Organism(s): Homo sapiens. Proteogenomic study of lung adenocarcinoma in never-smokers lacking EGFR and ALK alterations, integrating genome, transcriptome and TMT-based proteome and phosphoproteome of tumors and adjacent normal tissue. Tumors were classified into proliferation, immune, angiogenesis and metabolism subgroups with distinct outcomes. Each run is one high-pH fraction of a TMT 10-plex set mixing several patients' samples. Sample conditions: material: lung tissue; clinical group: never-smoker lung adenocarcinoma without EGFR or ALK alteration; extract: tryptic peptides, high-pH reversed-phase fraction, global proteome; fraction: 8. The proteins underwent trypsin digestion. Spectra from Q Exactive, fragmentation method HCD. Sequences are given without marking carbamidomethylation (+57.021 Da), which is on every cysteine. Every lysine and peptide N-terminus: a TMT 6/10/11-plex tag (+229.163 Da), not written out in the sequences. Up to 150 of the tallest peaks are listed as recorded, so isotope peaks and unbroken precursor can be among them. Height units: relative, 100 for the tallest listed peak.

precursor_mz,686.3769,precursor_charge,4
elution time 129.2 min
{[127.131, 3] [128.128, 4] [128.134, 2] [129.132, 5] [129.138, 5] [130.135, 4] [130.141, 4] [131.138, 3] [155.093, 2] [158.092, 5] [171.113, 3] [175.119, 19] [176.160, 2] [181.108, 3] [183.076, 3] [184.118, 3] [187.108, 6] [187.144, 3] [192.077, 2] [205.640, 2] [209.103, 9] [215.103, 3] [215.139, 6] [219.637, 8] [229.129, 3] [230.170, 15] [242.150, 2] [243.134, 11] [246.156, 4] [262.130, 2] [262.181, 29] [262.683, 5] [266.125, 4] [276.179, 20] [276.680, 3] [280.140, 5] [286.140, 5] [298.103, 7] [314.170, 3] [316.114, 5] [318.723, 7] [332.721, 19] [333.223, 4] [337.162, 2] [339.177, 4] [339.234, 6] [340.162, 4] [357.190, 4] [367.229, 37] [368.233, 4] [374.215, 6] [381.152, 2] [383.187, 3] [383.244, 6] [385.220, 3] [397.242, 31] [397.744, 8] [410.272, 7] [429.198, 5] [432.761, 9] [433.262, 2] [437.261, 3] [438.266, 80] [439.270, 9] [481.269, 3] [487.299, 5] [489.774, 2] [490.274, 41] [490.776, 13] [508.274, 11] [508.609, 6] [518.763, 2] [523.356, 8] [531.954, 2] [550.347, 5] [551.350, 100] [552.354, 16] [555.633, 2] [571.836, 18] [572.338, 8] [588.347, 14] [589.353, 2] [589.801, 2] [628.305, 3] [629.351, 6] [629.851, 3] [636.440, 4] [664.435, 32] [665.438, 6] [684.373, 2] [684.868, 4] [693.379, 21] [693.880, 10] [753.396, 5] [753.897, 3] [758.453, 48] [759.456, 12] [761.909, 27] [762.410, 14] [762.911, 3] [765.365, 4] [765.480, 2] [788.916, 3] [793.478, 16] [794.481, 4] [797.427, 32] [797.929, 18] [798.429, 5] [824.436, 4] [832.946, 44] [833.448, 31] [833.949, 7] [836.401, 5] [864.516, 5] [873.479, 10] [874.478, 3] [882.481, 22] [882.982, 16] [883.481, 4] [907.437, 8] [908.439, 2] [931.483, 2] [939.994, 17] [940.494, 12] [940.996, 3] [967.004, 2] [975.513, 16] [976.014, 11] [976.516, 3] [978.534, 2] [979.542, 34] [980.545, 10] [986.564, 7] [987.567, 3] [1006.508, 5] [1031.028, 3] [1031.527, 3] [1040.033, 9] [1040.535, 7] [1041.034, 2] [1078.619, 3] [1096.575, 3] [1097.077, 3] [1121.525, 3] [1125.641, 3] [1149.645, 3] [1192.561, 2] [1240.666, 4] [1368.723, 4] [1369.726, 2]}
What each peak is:
m/z 175.119: y1
m/z 246.156: y2
m/z 374.215: y3
m/z 487.299: y4
m/z 588.347: y5
m/z 758.453: y7
m/z 873.479: y8
m/z 986.564: y9
m/z 571.836: y10(2+)
m/z 629.351: y11(2+)
m/z 693.379: y12(2+)
m/z 761.909: y13(2+)
m/z 508.274: y13(3+)
m/z 797.427: y14(2+)
m/z 531.954: y14(3+)
m/z 832.946: y15(2+)
m/z 555.633: y15(3+)
m/z 882.481: y16(2+)
m/z 939.994: y17(2+)
m/z 975.513: y18(2+)
m/z 1040.033: y19(2+)
m/z 1096.575: y20(2+)
m/z 367.229: b1
m/z 184.118: b1(2+)
m/z 438.266: b2
m/z 219.637: b2(2+)
m/z 551.350: b3
m/z 276.179: b3(2+)
m/z 664.435: b4
m/z 332.721: b4(2+)
m/z 793.478: b5
m/z 397.242: b5(2+)
m/z 864.516: b6
m/z 432.761: b6(2+)
m/z 979.542: b7
m/z 490.274: b7(2+)
m/z 1078.619: b8
m/z 1149.645: b9
m/z 158.092: y1-17
m/z 229.129: y2-17
m/z 357.190: y3-17
m/z 1125.641: y10-17
m/z 1240.666: y11-17
m/z 1368.723: y12-17
m/z 684.373: y12-18(2+)
m/z 753.396: y13-17(2+)
m/z 788.916: y14-17(2+)
m/z 824.436: y15-17(2+)
m/z 931.483: y17-17(2+)
m/z 967.004: y18-17(2+)
m/z 1031.028: y19-18(2+)
m/z 481.269: b7-18(2+)
m/z 339.234: a1
m/z 410.272: a2
m/z 523.356: a3
m/z 636.440: a4
m/z 765.480: a5
m/z 171.113: int. VA
m/z 181.108: int. AH-28
m/z 187.108: int. DV-28
m/z 187.144: int. IT-28
m/z 209.103: int. AH
m/z 215.103: int. DV
m/z 215.139: int. IT
m/z 242.150: int. IQ
m/z 243.134: int. LE
m/z 266.125: int. HQ
m/z 280.140: int. AAH
m/z 286.140: int. ADV
m/z 298.103: int. EAD-18
m/z 314.170: int. LEA
m/z 316.114: int. EAD
m/z 337.162: int. AHQ
m/z 381.152: int. HQD
m/z 385.220: int. DRI
m/z 429.198: int. LEAD
m/z 230.170: intact tag
m/z 127.131: reporter
m/z 128.128: reporter
m/z 128.134: reporter
m/z 129.132: reporter
m/z 129.138: reporter
m/z 130.135: reporter
m/z 130.141: reporter
m/z 131.138: reporter
m/z 276.680: b3(2+) M+1
m/z 333.223: b4(2+) M+1
m/z 368.233: b1 M+1
m/z 397.744: b5(2+) M+1
m/z 433.262: b6(2+) M+1
m/z 439.270: b2 M+1
m/z 490.776: b7(2+) M+1
m/z 508.609: y13(3+) M+1
m/z 552.354: b3 M+1
m/z 572.338: y10(2+) M+1
m/z 589.353: y5 M+1
m/z 629.851: y11(2+) M+1
m/z 665.438: b4 M+1
m/z 693.880: y12(2+) M+1
m/z 753.897: y13-17(2+) M+1
m/z 759.456: y7 M+1
m/z 762.410: y13(2+) M+1
m/z 762.911: y13(2+) M+2
m/z 794.481: b5 M+1
m/z 797.929: y14(2+) M+1
m/z 798.429: y14(2+) M+2
m/z 833.448: y15(2+) M+1
m/z 833.949: y15(2+) M+2
m/z 874.478: y8 M+1
m/z 882.982: y16(2+) M+1
m/z 883.481: y16(2+) M+2
m/z 940.494: y17(2+) M+1
m/z 940.996: y17(2+) M+2
m/z 976.014: y18(2+) M+1
m/z 976.516: y18(2+) M+2
m/z 980.545: b7 M+1
m/z 987.567: y9 M+1
m/z 1031.527: y19-18(2+) M+1
m/z 1040.535: y19(2+) M+1
m/z 1041.034: y19(2+) M+2
m/z 1097.077: y20(2+) M+1
m/z 1369.726: y12-17 M+1
ID: HALLEADVAAHQDRIDGITIQAR
Est. probability: 99%
PTMs: only the fixed ones; Protein: Spectrin alpha chain, non-erythrocytic 1 (SPTAN1, Q13813); Residues: 720-742; Taxon: Homo sapiens; Neutral mass: 2741.478 Da